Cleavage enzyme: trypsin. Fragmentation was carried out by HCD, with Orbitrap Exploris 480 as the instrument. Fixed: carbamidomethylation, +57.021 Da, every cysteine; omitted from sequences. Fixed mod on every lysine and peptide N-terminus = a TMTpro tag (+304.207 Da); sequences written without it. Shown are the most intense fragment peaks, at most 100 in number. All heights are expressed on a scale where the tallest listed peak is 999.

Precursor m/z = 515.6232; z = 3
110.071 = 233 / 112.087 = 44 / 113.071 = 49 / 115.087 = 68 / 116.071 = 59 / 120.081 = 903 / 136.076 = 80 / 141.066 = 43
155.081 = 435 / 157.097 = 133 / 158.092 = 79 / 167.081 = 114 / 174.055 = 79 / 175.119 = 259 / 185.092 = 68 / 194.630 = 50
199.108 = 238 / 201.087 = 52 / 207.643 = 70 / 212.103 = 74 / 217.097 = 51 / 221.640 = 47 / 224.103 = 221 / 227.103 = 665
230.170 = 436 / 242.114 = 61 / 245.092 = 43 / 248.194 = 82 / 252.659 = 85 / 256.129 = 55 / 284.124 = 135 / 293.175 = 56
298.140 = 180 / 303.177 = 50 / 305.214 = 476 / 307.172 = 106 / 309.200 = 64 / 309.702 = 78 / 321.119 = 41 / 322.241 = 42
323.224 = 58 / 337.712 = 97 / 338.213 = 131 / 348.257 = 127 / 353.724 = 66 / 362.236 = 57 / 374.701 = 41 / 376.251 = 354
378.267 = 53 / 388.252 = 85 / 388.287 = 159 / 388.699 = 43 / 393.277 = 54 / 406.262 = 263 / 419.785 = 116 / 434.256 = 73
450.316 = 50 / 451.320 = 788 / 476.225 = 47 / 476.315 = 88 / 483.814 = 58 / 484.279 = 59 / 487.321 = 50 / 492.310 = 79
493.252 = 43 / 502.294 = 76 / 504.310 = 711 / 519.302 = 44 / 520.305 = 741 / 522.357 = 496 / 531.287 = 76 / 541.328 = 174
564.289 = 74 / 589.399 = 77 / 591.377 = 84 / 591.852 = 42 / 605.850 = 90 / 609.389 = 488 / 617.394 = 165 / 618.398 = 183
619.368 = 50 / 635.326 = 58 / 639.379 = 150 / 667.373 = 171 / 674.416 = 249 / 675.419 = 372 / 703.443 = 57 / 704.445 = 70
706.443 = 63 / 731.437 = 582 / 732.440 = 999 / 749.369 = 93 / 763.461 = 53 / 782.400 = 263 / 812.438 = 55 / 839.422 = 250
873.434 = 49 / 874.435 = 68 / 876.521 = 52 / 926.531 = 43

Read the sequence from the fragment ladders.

For precursor m/z 515.6232 and charge 3+: neutral mass 1543.848 Da.

In the y series, reading runs from the C-terminus and begins at water plus a proton (19.018):
y1 451.320: +432.302 = K(+304.21)
y2 522.357: +71.037 = A
y3 609.389: +87.032 = S
y4 706.443: +97.054 = P
y5 763.461: +57.018 = G
What remains between the final y ion and the whole peptide (MH+)? 781.39 = unidentified residues

b-ion ladder, read starting at the N-terminus, from a single proton (1.007):
b1 406.262: +405.255 = T with the terminal +304.21
b2 520.305: +114.043 = N
b3 667.373: +147.068 = F
b4 782.400: +115.027 = D
b5 839.422: +57.022 = G

The peptide comes out as TNFDGPSAK, calculated mass 1543.849 Da.

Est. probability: 99%
What each peak is: immonium F (120.081); y1 (451.320); b2 (520.305); y2 (522.357); y3 (609.389); tag ion (305.214); b4 (782.400); b1 (406.262); b5 (839.422); int. GPS-H2O (224.103); b3 (667.373); a3 (639.379); y3-H2O (591.377); a2 (492.310); b2-H2O (502.294); y4++ (353.724); y4 (706.443); int. GPS (242.114); int. PSA (256.129); y5 (763.461); a1 (378.267)